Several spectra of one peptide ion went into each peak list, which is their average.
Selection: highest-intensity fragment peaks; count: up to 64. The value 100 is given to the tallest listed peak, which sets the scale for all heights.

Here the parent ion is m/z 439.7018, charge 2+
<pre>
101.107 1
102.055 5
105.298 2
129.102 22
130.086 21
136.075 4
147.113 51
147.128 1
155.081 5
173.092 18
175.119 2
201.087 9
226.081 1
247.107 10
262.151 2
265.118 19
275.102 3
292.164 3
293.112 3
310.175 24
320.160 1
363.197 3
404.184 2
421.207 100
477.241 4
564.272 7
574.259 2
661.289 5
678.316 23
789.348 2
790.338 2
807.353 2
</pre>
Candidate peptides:
- AENSNTSR, confident
Mods: none
Molecular formula: C32H55N13O16
Theoretical neutral mass: 877.3890 Da
Cleavages seen: 7 of 7
Protein: Asparagine--tRNA ligase (asnS, P0A8M0)
Residues: 235-242
Taxon: Escherichia coli
Fragment matches:
ion	m/z
y1 +R	175.119
y2 +S	262.151
y3 +T	363.197
y4 +N	477.241
y5 +S	564.272
y6 +N	678.316
y7 +E	807.353
y7++	404.184
b2 +AE	201.087
y6-NH3	661.289
y7-H2O	789.348
y7-NH3	790.338
a2	173.092
Imm-E	102.055

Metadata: The specimen is from Escherichia coli. How were the ions fragmented? By HCD.